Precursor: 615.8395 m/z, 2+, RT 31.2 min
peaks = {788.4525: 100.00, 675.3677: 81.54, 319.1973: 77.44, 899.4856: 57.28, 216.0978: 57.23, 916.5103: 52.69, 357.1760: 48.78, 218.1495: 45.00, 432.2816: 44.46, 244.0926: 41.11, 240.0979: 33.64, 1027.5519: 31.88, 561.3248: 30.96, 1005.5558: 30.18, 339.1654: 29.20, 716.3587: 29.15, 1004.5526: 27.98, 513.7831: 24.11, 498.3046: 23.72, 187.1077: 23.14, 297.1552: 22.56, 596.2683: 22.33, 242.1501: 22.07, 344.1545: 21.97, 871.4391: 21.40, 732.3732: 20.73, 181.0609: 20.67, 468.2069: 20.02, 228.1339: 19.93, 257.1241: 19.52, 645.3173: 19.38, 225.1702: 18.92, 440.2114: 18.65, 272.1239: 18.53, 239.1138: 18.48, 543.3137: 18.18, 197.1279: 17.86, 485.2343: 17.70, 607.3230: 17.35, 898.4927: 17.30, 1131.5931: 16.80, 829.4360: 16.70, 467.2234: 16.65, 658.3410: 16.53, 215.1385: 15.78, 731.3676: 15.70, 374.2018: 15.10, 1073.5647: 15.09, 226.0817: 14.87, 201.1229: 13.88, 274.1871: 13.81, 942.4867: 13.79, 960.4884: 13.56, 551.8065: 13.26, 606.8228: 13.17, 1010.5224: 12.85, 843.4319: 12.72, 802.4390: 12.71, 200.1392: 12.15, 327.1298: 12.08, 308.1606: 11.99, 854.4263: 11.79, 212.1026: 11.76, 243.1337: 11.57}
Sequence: VSQQLNELTAK
Chance of being right: 0.99
Runners-up: nothing close
PTMs: none
Calculated monoisotopic mass: 1229.6616 Da
Error: +2.3 ppm
Matched intensity: 62%
Cleavages seen: 9 of 10
Precursor neutral mass: 1229.664 Da
Peak identities:
187.1077 → b2
197.1279 → int LT-H2O
200.1392 → y2-H2O
201.1229 → y2-NH3
215.1385 → int LT
216.0978 → int SQ
218.1495 → y2
226.0817 → int NE-H2O
228.1339 → int LN
242.1501 → int QL
243.1337 → int EL
244.0926 → int NE
257.1241 → int QQ
297.1552 → b3-H2O
319.1973 → y3
339.1654 → int LNE-H2O
344.1545 → int SQQ
357.1760 → int LNE
432.2816 → y4
485.2343 → int QLNE
513.7831 → y9-H2O++
543.3137 → y5-H2O
561.3248 → y5
607.3230 → parent-NH3++
658.3410 → y6-NH3
675.3677 → y6
788.4525 → y7
898.4927 → y8-H2O
899.4856 → y8-NH3
916.5103 → y8
1131.5931 → y10

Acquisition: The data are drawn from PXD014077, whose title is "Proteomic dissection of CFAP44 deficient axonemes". Sample from Leishmania mexicana MHOM/GT/2001/U1103. Experimental condition: strain: MHOM/GT/2001/U1103 Cas9 T7; material: flagellar skeletons (axonemes) of promastigotes; genotype: parental (Cas9 T7); extract: detergent- and salt-insoluble flagellar skeleton fraction. The digest was prepared with trypsin. Spectra were recorded on Q Exactive using HCD fragmentation.